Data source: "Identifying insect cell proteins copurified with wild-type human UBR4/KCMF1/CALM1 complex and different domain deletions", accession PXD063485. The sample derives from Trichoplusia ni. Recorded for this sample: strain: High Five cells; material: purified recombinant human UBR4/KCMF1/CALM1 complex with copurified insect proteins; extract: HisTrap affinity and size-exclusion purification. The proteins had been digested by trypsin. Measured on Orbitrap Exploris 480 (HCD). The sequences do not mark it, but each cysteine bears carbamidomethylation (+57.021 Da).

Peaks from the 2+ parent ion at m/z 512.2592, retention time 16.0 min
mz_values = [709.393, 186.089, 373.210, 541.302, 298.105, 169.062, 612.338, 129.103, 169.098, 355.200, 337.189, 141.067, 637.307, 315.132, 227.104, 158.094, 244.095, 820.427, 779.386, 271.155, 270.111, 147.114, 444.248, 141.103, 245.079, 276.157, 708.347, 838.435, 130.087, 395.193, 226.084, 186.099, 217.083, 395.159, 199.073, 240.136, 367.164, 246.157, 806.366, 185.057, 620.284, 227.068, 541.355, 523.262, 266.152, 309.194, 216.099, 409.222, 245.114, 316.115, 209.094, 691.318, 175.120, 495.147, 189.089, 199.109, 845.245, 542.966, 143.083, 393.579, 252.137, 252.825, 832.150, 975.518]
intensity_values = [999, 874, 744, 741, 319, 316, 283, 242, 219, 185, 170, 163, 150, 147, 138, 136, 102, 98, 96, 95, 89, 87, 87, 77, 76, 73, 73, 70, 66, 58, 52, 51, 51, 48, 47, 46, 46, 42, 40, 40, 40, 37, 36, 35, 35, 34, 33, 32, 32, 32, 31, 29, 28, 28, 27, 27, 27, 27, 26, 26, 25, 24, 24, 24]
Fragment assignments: {"y1+ +K": 147.11, "y2+ +E": 276.16, "y3+ +P": 373.21, "y4+ +A": 444.25, "y5+ +P": 541.30, "y5++": 271.16, "y6+ +A": 612.34, "y7+ +P": 709.39, "y7++": 355.20, "y8+ +E": 838.44, "b2+ +AN": 186.09, "b3+ +E": 315.13, "y1-H2O+": 129.10, "y1-NH3+": 130.09, "y8-H2O+": 820.43, "b2-NH3+": 169.06, "b3-NH3+": 298.11, "b4-NH3+": 395.16, "a2+": 158.09, "int. PA-CO": 141.10, "int. PA": 169.10, "int. EP-CO": 199.11, "int. EP-H2O": 209.09, "int. NE-CO": 216.10, "int. NE-H2O": 226.08, "int. EP": 227.10, "int. APA": 240.14, "int. NE": 244.10, "int. PAP": 266.15, "int. PAPA": 337.19, "int. EPAP": 395.19}
Likeliest peptide: ANEPAPAPEK
Estimated confidence: near certain
Mods: none
Precursor error: +0.6 ppm
Matched intensity: 81%
Bond coverage: 8 of 9
Source protein: Sin3 histone deacetylase corepressor complex component SDS3 isoform X1 (LOC113508796, A0A7E5X3A2)
Species: Trichoplusia ni